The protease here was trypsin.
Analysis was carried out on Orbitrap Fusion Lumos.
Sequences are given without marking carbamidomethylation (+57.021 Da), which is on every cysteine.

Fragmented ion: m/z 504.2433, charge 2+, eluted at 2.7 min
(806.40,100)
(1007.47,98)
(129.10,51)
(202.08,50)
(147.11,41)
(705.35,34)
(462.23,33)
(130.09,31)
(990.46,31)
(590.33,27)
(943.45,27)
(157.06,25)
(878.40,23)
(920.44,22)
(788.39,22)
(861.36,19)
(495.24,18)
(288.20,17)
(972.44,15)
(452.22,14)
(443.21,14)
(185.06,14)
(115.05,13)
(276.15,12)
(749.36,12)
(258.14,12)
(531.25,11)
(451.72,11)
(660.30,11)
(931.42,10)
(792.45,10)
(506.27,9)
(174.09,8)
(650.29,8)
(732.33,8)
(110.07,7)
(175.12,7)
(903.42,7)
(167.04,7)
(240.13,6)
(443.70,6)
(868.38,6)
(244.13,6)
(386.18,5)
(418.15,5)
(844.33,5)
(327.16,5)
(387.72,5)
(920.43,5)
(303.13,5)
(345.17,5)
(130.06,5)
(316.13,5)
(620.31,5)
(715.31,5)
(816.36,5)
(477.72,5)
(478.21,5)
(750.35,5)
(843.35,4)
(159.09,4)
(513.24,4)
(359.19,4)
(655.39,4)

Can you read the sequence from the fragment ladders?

The precursor ion at m/z 504.2433 carries charge 2+, so its neutral mass is 1006.472 Da.

Beginning at water plus a proton (19.018), read the y ions from the C-terminus:
y1 147.11: +128.09 = K
y2 276.15: +129.04 = E
y3 462.23: +186.08 = W
y4 590.33: +128.10 = K
y5 705.35: +115.02 = D
y6 806.40: +101.05 = T
y7 920.44: +114.04 = N
Spacing between the final y ion and MH+: 87.04 = S

Beginning at a proton (1.007), read the b ions from the N-terminus:
b2 202.08: +201.07 = possibly N + S
b3 303.13: +101.05 = T
b4 418.15: +115.02 = D
b6 732.33: +314.18 = possibly K + W
b7 861.36: +129.03 = E
The whole peptide (MH+ - H2O) lies 128.11 above the last b ion, matching K

The peptide comes out as SNTDKWEK, calculated mass 1006.472 Da.

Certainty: 0.99
Ions assigned: 806.40 y6, 1007.47 precursor, 129.10 y1-H2O, 202.08 b2, 147.11 y1, 705.35 y5, 462.23 y3, 130.09 y1-NH3, 590.33 y4, 920.44 y7, 788.39 y6-H2O, 861.36 b7, 495.24 precursor-H2O++, 452.22 y7-NH3++, 185.06 b2-NH3, 276.15 y2, 258.14 y2-H2O, 531.25 internal-TDKW, 451.72 y7-H2O++, 174.09 a2, 732.33 b6, 903.42 y7-NH3, 244.13 internal-DK, 418.15 b4, 327.16 internal-TDK-H2O, 303.13 b3, 345.17 internal-TDK, 316.13 internal-WE, 715.31 b6-NH3, 159.09 W immonium